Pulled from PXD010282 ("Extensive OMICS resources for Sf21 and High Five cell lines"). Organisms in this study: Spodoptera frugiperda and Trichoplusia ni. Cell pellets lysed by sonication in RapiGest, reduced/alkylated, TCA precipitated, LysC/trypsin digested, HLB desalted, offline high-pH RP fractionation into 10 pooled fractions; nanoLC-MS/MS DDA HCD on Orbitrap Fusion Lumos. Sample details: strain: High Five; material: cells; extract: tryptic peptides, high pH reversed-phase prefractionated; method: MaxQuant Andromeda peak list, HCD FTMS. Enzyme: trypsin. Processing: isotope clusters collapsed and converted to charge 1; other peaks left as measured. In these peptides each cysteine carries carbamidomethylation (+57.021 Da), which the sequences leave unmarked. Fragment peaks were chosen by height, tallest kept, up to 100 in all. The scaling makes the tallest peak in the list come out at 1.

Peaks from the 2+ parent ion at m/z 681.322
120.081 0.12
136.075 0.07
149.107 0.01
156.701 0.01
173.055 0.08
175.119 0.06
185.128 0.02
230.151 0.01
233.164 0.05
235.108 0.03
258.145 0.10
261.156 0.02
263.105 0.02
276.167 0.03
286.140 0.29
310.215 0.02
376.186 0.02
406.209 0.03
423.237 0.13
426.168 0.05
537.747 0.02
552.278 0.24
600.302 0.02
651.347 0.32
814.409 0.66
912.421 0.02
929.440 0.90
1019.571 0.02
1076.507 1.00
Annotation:
120.081,F immonium
136.075,Y immonium
173.055,b2
175.119,y1
235.108,FD-CO internal
258.145,a3
263.105,FD internal
276.167,y2
286.140,b3
376.186,LFD internal
406.209,y3-NH3
423.237,y3
426.168,FDY internal
552.278,y4
651.347,y5
814.409,y6
929.440,y7
1076.507,y8
Top candidate: DGLFDYVEFTR
Match confidence: 0.99
Alternatives: none in contention
PTMs: none | Theoretical neutral mass: 1360.6299 Da | Organism: Spodoptera frugiperda | Neutral mass: 1360.629 Da | Residues whose order the peaks leave open: D1-G2